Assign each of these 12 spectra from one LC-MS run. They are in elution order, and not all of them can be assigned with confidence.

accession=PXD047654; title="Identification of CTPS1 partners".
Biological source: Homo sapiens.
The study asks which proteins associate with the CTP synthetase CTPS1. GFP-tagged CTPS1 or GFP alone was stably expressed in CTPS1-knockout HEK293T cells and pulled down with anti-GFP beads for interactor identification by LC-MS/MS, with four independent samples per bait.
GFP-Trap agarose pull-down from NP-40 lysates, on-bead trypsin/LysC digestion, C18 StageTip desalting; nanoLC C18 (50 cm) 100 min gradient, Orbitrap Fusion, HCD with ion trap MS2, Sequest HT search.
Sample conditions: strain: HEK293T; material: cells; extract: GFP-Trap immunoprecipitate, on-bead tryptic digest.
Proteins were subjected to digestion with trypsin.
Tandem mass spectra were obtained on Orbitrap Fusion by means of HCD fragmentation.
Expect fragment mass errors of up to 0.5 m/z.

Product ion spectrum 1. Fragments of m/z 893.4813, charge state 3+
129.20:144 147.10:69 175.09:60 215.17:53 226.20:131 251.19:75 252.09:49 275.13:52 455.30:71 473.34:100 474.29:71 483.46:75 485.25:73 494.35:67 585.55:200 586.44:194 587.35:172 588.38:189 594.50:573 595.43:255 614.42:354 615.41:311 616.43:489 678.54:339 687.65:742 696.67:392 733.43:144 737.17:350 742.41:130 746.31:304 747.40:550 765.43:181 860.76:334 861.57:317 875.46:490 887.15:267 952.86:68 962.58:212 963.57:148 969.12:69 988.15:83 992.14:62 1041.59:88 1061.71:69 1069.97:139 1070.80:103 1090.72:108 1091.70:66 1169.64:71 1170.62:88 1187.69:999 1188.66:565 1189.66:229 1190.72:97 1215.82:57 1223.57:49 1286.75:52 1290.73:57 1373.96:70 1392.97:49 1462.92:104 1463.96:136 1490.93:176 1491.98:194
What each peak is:
1187.69,y11
687.65,b13-H2O(2+)
594.50,y11(2+)
1188.66,y11 iso1
696.67,b13(2+)
737.17,b14-H2O(2+)
861.57,y8
746.31,b14(2+)
887.15,p-H2O(3+)
962.58,y9
1491.98,b14 iso1
765.43,a7
1490.93,b14
963.57,y9 iso1
733.43,y7
129.20,y1-H2O
1069.97,y20(2+)
1090.72,y10
1462.92,a14
1170.62,y11-NH3
1169.64,y11-H2O
147.10,y1
1091.70,y10 iso1
1290.73,b12
215.17,b2
1286.75,y12
Top hit: ITTSHPRVPSLTTVPQTQGQTTAQK selected as M+1 (prob. 0.99)
Molecular formula: C114H193N35O39
Bond coverage: 10 of 24

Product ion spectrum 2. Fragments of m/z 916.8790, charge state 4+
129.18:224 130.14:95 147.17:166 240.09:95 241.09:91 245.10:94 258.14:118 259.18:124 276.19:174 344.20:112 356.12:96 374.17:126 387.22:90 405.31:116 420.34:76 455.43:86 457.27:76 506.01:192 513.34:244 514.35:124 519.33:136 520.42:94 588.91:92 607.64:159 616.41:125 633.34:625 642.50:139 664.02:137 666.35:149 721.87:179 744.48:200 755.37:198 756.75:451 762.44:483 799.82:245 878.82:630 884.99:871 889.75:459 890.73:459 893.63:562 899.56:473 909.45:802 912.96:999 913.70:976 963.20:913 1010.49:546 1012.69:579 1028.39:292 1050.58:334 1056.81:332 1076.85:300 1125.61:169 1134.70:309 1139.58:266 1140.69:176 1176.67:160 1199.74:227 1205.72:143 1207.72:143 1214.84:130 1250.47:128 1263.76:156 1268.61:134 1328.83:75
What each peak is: -
Top hit: no confident match

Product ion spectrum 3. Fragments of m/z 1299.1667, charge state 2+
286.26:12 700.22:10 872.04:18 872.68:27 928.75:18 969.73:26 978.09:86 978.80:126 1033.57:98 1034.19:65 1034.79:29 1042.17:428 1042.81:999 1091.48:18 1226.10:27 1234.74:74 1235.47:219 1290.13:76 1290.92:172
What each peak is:
1042.17,y18(2+)
1226.10,b21(2+)
Top hit: VWLDPNETNEIANANSRQQIRK selected as M+1 (prob. 0.90)
Molecular formula: C110H178N36O37
Bond coverage: 2 of 21

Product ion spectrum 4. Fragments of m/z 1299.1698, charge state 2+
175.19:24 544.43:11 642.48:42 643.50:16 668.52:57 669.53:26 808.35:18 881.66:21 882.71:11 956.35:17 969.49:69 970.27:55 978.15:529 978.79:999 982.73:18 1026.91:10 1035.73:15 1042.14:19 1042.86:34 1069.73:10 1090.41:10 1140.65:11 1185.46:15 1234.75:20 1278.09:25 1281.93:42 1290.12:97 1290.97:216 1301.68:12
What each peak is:
978.15,y17(2+)
642.48,b5
175.19,y1
1234.75,y21(2+)
643.50,b5 iso1
544.43,y4
Top hit: KVWLDPNETNEIANANSRQQIR selected as M+1 (prob. 0.90)
Molecular formula: C110H178N36O37
Bond coverage: 4 of 21

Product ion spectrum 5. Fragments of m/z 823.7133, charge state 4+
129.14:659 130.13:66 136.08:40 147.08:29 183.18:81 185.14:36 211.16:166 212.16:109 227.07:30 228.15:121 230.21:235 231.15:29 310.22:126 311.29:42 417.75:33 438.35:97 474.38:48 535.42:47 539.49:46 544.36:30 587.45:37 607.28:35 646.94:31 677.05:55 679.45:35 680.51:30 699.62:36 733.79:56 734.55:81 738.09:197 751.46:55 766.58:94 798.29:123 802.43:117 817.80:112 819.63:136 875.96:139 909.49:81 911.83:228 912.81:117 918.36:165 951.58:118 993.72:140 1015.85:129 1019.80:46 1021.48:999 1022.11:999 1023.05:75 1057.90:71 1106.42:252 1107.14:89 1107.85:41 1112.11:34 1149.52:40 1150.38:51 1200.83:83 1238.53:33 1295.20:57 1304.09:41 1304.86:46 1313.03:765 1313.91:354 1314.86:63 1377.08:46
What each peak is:
1021.48,y28(3+)
1313.03,y24(2+)
129.14,y1-H2O
1106.42,y20(2+)
230.21,b2
911.83,y17(2+)
738.09,y20(3+)
918.36,y25(3+)
993.72,b9
310.22,b3-NH3
798.29,b22(3+)
951.58,y26(3+)
677.05,y12(2+)
474.38,y4
1377.08,y25(2+)
539.49,b5
136.08,imm Y
587.45,y5
147.08,y1
Top hit: TKPIVKPQTSPEYGQGINPISRLAQIQQAK selected as M+1 (prob. 0.85); alternatively TKPIVKPQTSPEYGQGIN[+0.9840]PISRLAQIQQAK (prob. 0.10)
The extra dalton could be deamidation or an isotope peak.
Molecular formula: C146H244N42O44
Bond coverage: 12 of 29

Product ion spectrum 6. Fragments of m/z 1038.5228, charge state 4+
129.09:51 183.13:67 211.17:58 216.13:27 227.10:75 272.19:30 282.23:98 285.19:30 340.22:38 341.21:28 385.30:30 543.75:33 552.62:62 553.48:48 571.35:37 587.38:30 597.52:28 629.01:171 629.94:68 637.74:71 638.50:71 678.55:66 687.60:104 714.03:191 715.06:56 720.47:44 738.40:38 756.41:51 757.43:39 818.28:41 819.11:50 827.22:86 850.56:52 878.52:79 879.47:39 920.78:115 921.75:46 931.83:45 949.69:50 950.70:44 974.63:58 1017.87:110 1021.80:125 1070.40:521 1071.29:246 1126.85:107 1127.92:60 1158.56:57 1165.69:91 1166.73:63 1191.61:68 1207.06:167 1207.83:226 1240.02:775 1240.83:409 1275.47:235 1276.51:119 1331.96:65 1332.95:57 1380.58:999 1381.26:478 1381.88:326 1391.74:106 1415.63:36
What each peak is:
1380.58,y26(2+)
1240.02,y23(2+)
1070.40,y20(2+)
1275.47,y24(2+) or b12-NH3
714.03,y20(3+)
1021.80,y19(2+)
920.78,y26(3+)
1126.85,y21(2+)
1391.74,b13
687.60,b13-H2O(2+)
878.52,b8
1191.61,b11
1331.96,y25(2+)
720.47,y13(2+)
879.47,b8 iso1
216.13,b2
Top hit: TNM[+15.9949]SSVKNPESTVPIAPELPPSTSTEQPVTPEPTSRATR selected as M+1 (prob. 0.85); alternatively TNM[+15.9949]SSVKNPESTVPIAPELPPSTSTEQ[+0.9840]PVTPEPTSRATR (prob. 0.05)
The extra dalton could be deamidation or an isotope peak.
Molecular formula: C175H289N49O65S
Bond coverage: 10 of 38

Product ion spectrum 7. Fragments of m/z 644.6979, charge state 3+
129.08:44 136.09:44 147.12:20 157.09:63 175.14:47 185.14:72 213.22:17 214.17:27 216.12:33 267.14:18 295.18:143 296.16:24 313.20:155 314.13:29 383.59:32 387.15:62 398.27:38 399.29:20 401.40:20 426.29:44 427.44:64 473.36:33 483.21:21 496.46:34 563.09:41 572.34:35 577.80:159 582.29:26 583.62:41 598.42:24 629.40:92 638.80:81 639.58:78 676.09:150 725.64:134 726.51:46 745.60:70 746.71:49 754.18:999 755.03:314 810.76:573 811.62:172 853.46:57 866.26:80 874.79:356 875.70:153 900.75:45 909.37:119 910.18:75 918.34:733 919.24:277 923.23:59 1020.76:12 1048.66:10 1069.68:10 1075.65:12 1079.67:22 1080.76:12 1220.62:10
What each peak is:
754.18,y14(2+)
918.34,y17(2+)
810.76,y15(2+)
874.79,y16(2+)
577.80,y16-H2O(3+) or y16-NH3(3+)
313.20,b3
676.09,y12(2+)
295.18,b3-H2O
725.64,y13(2+)
909.37,y17-H2O(2+) or y17-NH3(2+)
629.40,y6
638.80,p-H2O(3+)
185.14,b2
427.44,y8(2+)
853.46,y8
175.14,y1
426.29,b4
563.09,y10(2+)
398.27,a4
572.34,y5
473.36,y4
582.29,b6
1079.67,b10
483.21,b5
1080.76,b10 iso1
Top hit: PSQIGVILRDSHGVAQVR (prob. 0.99)
Molecular formula: C83H142N28O25
Bond coverage: 12 of 17

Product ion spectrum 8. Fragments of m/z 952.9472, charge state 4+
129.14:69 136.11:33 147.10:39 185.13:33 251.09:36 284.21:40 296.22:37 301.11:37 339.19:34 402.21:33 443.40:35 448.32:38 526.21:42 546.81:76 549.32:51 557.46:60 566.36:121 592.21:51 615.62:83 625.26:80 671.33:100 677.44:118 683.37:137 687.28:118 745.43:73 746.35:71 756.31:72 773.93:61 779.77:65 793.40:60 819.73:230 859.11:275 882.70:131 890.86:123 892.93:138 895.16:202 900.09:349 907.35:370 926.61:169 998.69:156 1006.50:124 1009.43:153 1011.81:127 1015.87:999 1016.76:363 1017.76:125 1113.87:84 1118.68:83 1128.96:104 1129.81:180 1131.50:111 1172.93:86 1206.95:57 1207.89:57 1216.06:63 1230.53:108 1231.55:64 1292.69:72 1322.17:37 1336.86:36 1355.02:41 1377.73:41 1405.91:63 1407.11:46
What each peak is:
1015.87,y19(2+)
859.11,y16(2+)
1006.50,y19-H2O(2+)
566.36,b10(2+)
677.44,y19(3+)
1131.50,b10
1230.53,b11
1128.96,y21(2+)
1172.93,y22(2+)
615.62,b11(2+)
1292.69,y12
129.14,y1-H2O
1231.55,b11 iso1
1405.91,y13
1407.11,y13 iso1
526.21,b5-H2O
1377.73,b12
284.21,b3-NH3
147.10,y1
301.11,b3
402.21,a4
Top hit: NGEENKDDDNVFSSNLPSEPVDISTAMSERALAQK selected as M+1 (prob. 0.90)
Molecular formula: C157H251N45O63S
Bond coverage: 11 of 34

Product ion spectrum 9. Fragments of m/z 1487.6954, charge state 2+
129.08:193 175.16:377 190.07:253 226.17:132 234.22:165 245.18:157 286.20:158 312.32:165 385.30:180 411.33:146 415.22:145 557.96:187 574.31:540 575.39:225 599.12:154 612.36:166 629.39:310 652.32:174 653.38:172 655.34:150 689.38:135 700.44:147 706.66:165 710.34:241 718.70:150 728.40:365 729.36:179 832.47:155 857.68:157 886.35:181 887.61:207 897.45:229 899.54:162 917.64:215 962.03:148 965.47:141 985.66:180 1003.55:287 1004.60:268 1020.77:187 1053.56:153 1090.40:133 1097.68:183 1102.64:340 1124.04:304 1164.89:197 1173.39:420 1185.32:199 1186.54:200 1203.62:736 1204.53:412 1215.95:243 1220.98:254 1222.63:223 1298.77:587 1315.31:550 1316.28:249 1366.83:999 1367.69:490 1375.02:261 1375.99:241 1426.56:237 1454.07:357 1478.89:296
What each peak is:
1366.83,y11
1203.62,y10
574.31,y4
1367.69,y11 iso1
1173.39,y19(2+)
1204.53,y10 iso1
175.16,y1
728.40,b7
1102.64,b10
629.39,b6
1124.04,y18(2+)
1478.89,p-H2O(2+)
1003.55,b9
710.34,b7-H2O
575.39,y4 iso1
1186.54,y10-NH3
985.66,b9-H2O
385.30,b4
729.36,b7 iso1
312.32,y2
286.20,b3
700.44,a7
411.33,y3
689.38,y5
Top hit: GLDVEDVKFVIN[+0.9840]YDYPNSSEDYVHR (prob. 0.40); alternatively GLDVEDVKFVINYDYPN[+0.9840]SSEDYVHR (prob. 0.30); alternatively GLDVEDVKFVINYDYPNSSEDYVHR selected as M+1 (prob. 0.05); alternatively other (prob. 0.25)

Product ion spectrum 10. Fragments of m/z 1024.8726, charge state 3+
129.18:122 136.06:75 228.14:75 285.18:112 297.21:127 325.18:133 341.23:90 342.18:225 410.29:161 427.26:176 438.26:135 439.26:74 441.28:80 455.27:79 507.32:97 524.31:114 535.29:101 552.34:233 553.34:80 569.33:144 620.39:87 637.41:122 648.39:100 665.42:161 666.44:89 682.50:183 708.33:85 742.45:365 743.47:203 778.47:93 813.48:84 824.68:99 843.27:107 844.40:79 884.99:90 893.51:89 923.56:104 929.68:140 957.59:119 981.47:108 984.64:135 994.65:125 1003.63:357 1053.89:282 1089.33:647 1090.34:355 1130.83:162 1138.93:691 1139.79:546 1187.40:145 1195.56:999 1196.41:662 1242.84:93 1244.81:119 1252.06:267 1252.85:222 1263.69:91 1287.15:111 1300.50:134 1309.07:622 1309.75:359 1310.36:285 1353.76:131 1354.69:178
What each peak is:
1195.56,y21(2+)
1138.93,y20(2+)
1089.33,y19(2+)
1309.07,y23(2+)
742.45,y6
1003.63,y17(2+)
552.34,b6-NH3
342.18,b4
743.47,y6 iso1
682.50,b7
1354.69,y11
665.42,b7-NH3
569.33,b6
984.64,b19-H2O(2+)
438.26,b5-NH3
325.18,b4-NH3
994.65,y17-H2O(2+)
129.18,y1-H2O
285.18,b3
778.47,b8-NH3
1242.84,b24(2+)
666.44,b7-NH3 iso1
441.28,y3
553.34,b6-NH3 iso1
455.27,b5
136.06,imm Y
228.14,b5(2+)
Top hit: LGNGINIIVATPGRLLDHMQN[+0.9840]TPGFMYK selected as M+1 (prob. 0.40); alternatively LGNGINIIVATPGRLLDHMQ[+0.9840]NTPGFMYK selected as M+1 (prob. 0.40); alternatively LGNGINIIVATPGRLLDHMQNTPGFMYK selected as M+2 (prob. 0.05)
The extra dalton could be deamidation or an isotope peak.

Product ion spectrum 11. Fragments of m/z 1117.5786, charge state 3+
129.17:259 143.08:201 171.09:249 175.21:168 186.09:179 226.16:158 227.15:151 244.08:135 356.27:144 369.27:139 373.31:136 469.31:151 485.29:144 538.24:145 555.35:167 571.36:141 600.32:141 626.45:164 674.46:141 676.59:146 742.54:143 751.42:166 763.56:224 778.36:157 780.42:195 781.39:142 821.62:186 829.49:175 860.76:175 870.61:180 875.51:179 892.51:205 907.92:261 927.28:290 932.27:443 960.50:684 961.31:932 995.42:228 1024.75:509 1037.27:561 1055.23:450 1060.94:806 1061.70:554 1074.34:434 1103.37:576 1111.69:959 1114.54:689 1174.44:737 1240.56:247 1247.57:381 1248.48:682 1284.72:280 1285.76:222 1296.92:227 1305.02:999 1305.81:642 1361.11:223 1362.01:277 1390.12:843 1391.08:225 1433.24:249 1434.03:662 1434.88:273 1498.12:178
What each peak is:
1305.02,y23(2+)
1111.69,p-H2O(3+)
1390.12,y25(2+)
1060.94,y29(3+)
1174.44,y21(2+) or b22(2+)
960.50,y17(2+)
1037.27,y28(3+)
1024.75,y18(2+)
932.27,y16(2+)
1074.34,y19(2+)
1247.57,y22(2+)
1284.72,b13-H2O
907.92,y24(3+)
1433.24,y26(2+)
171.09,b2
1361.11,y24(2+) or b26(2+)
1285.76,b13-H2O iso1
143.08,a2
1498.12,y27(2+)
829.49,y7-NH3
175.21,y1
485.29,b5
356.27,b4
742.54,b8
Top hit: AVANESGLNFISVKGPELLNMYVGESERAVR selected as M+1 (prob. 0.85); alternatively other (prob. 0.15)
Molecular formula: C146H237N41O47S
Bond coverage: 13 of 30

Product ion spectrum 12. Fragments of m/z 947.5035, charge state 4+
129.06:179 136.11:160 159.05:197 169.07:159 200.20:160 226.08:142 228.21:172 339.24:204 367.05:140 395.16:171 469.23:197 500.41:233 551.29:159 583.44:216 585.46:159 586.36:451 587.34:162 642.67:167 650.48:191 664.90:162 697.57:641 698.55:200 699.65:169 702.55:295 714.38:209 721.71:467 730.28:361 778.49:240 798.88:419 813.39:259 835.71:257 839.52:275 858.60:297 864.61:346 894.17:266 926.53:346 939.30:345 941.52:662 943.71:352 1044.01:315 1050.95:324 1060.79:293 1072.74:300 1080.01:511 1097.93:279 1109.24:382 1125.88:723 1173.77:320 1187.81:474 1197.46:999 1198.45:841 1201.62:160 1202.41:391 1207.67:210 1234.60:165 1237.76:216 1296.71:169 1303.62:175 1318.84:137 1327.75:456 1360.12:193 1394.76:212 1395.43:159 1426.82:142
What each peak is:
1197.46,b22(2+)
697.57,y13(2+)
1080.01,y31(3+)
721.71,b13(2+)
798.88,b22(3+)
702.55,y6
500.41,y9(2+)
1394.76,b26(2+)
159.05,imm W
129.06,y1-H2O
395.16,b3-H2O
1296.71,y12
1201.62,y23(2+)
136.11,imm Y
Top hit: LLWHGSRTTNFAGILSQGLRIAPPEAPVTGYMFGK selected as M+1 (prob. 0.15); alternatively LLWHGSRTTN[+0.9840]FAGILSQGLRIAPPEAPVTGYMFGK (prob. 0.15); alternatively LLWHGSRTTNFAGILSQ[+0.9840]GLRIAPPEAPVTGYMFGK (prob. 0.05); alternatively other (prob. 0.65)